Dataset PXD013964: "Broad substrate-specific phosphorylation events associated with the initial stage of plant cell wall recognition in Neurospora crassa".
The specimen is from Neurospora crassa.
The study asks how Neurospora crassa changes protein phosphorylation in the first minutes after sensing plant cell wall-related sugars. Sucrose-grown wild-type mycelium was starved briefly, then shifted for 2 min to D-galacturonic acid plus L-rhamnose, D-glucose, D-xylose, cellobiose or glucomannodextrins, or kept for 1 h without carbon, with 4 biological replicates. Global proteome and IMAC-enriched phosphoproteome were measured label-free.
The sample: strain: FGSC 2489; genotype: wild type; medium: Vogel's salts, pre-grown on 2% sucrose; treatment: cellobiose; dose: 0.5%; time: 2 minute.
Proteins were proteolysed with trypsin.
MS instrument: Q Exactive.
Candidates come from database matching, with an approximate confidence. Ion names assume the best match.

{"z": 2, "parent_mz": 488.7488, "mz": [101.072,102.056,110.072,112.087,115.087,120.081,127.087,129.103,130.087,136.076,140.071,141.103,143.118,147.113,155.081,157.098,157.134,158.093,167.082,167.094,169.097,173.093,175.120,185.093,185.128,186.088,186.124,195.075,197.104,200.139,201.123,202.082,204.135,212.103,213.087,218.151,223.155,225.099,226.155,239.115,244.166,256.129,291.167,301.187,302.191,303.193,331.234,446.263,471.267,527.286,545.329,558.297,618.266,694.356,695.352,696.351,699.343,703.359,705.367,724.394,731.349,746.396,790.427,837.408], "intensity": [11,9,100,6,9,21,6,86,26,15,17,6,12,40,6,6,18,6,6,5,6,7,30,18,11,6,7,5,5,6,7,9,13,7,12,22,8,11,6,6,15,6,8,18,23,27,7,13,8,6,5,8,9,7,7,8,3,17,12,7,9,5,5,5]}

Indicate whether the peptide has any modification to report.
No, none to report.

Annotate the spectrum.
102.056 [a1], 129.103 [y1-H2O], 130.087 [y1-NH3], 147.113 [y1], 200.139 [y2-H2O], 201.123 [y2-NH3], 213.087 [b2-H2O], 218.151 [y2], 331.234 [y3], 446.263 [y4], 545.329 [y5], 746.396 [y7]

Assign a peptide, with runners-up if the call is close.
ETSNVDIAK (prob. 99%)

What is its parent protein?
Disulfide isomerase (NCU06344, Q7S9W2), residues 197 to 205.

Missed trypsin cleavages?
None.